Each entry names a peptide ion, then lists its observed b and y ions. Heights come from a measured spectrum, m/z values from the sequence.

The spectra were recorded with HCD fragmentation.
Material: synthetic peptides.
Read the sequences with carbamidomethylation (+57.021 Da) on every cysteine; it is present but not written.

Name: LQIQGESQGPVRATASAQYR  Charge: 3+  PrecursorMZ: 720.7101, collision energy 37
(175.119 | 18) "y1"
(242.150 | 100) "b2"
(338.182 | 2) "y2"
(355.234 | 9) "b3"
(466.241 | 3) "y3"
(512.270 | 3) "y9++"
(537.278 | 3) "y4"
(610.331 | 5) "y11++"
(624.310 | 4) "y5"
(638.841 | 15) "y12++"
(695.347 | 6) "y6"
(702.871 | 7) "y13++"
(746.387 | 40) "y14++"
(796.395 | 7) "y7"
(810.908 | 11) "y15++"
(839.419 | 86) "y16++"
(867.432 | 11) "y8"
(903.448 | 76) "y17++"
(959.990 | 96) "y18++"
(1024.019 | 2) "y19++"

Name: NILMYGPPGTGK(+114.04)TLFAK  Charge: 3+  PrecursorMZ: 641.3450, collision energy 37
(147.113 | 30) "y1"
(183.113 | 30) "y3++"
(218.150 | 21) "y2"
(228.134 | 66) "b2"
(341.218 | 40) "b3"
(365.218 | 18) "y3"
(478.302 | 7) "y4"
(567.319 | 31) "y10++"
(579.350 | 11) "y5"
(615.846 | 100) "y11++"
(644.356 | 14) "y12++"
(672.342 | 4) "b12++"
(692.344 | 4) "b6"
(821.488 | 6) "y6"
(878.509 | 16) "y7"
(979.557 | 16) "y8"
(1036.579 | 24) "y9"
(1133.631 | 90) "y10"
(1230.684 | 20) "y11"
(1287.706 | 16) "y12"
(1450.769 | 5) "y13"

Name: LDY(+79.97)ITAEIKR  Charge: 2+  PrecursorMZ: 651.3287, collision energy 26
(175.119 | 22) "y1"
(229.118 | 16) "b2"
(303.214 | 19) "y2"
(415.758 | 1) "y7++"
(416.298 | 26) "y3"
(472.148 | 78) "b3"
(537.273 | 67) "y8++"
(545.341 | 31) "y4"
(585.232 | 29) "b4"
(594.787 | 72) "y9++"
(616.378 | 45) "y5"
(686.280 | 12) "b5"
(717.425 | 100) "y6"
(757.317 | 7) "b6"
(830.509 | 35) "y7"
(886.359 | 13) "b7"
(999.443 | 6) "b8"
(1073.539 | 25) "y8"
(1127.538 | 1) "b9"
(1188.566 | 12) "y9"

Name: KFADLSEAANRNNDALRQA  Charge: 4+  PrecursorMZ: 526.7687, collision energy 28
(218.114 | 2) "y2"
(244.153 | 1) "y4++"
(279.672 | 2) "y5++"
(331.679 | 4) "b6++"
(347.208 | 3) "b3"
(374.215 | 8) "y3"
(396.200 | 2) "b7++"
(431.719 | 3) "b8++"
(438.560 | 3) "y12+++"
(462.235 | 17) "b4"
(481.575 | 2) "y13+++"
(487.299 | 25) "y4"
(510.585 | 4) "y14+++"
(529.279 | 5) "y9++"
(558.336 | 21) "y5"
(575.319 | 35) "b5"
(586.300 | 43) "y10++"
(621.819 | 86) "y11++"
(657.337 | 100) "y12++"
(659.331 | 4) "b12++"
(662.351 | 14) "b6"
(672.340 | 2) "b18+++"
(673.363 | 4) "y6"
(721.858 | 37) "y13++"
(765.374 | 10) "y14++"
(773.866 | 12) "b14++"
(791.393 | 27) "b7"
(809.384 | 3) "b15++"
(862.430 | 9) "b8"

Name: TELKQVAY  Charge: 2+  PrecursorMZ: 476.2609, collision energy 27
(182.081 | 100) "y1"
(231.098 | 50) "b2"
(253.118 | 28) "y2"
(300.671 | 1) "b5++"
(344.182 | 5) "b3"
(350.205 | 8) "b6++"
(361.216 | 2) "y6++"
(385.724 | 6) "b7++"
(472.277 | 5) "b4"
(480.245 | 4) "y4"
(600.335 | 19) "b5"
(608.340 | 16) "y5"
(699.404 | 44) "b6"
(721.424 | 47) "y6"
(770.441 | 47) "b7"
(850.467 | 4) "y7"

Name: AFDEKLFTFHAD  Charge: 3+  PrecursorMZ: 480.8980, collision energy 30
(205.082 | 15) "y2"
(219.113 | 23) "b2"
(342.141 | 65) "y3"
(489.209 | 23) "y4"
(489.756 | 32) "y8++"
(554.277 | 38) "y9++"
(590.257 | 54) "y5"
(591.277 | 21) "b5"
(611.791 | 100) "y10++"
(685.325 | 57) "y11++"
(737.325 | 82) "y6"
(850.409 | 61) "y7"
(851.430 | 30) "b7"
(978.504 | 15) "y8"

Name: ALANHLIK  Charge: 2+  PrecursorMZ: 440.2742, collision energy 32
(147.113 | 28) "y1"
(185.128 | 37) "b2"
(256.166 | 2) "b3"
(260.197 | 10) "y2"
(312.695 | 4) "y5++"
(348.214 | 16) "y6++"
(373.281 | 10) "y3"
(404.756 | 24) "y7++"
(507.267 | 13) "b5"
(510.340 | 15) "y4"
(620.352 | 16) "b6"
(624.383 | 23) "y5"
(695.420 | 100) "y6"
(733.436 | 3) "b7"
(808.504 | 9) "y7"

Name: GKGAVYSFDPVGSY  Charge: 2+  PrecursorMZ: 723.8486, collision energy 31
(182.081 | 100) "y1"
(186.124 | 10) "b2"
(269.113 | 43) "y2"
(314.182 | 7) "b4"
(326.135 | 18) "y3"
(413.251 | 26) "b5"
(522.256 | 36) "y5"
(576.314 | 16) "b6"
(637.283 | 7) "y6"
(663.346 | 8) "b7"
(810.414 | 9) "b8"
(925.441 | 46) "b9"
(1022.494 | 7) "b10"
(1121.563 | 27) "b11"
(1178.584 | 12) "b12"
(1265.616 | 7) "b13"

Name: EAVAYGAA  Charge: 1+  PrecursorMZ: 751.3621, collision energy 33
(161.092 | 21) "y2"
(201.087 | 47) "b2"
(218.114 | 24) "y3"
(300.155 | 100) "b3"
(371.193 | 80) "b4"
(381.177 | 57) "y4"
(452.214 | 30) "y5"
(534.256 | 20) "b5"
(551.282 | 13) "y6"
(591.277 | 28) "b6"
(662.314 | 26) "b7"

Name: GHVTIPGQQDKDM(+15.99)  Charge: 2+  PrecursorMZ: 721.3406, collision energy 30
(166.053 | 2) "y1"
(195.088 | 52) "b2"
(281.080 | 2) "y2"
(294.156 | 35) "b3"
(395.204 | 26) "b4"
(409.175 | 5) "y3"
(508.288 | 22) "b5"
(524.202 | 4) "y4"
(638.818 | 3) "b12++"
(652.261 | 2) "y5"
(692.830 | 2) "y12++"
(837.341 | 4) "y7"
(934.393 | 100) "y8"
(1047.478 | 7) "y9"
(1148.525 | 17) "y10"
(1247.594 | 8) "y11"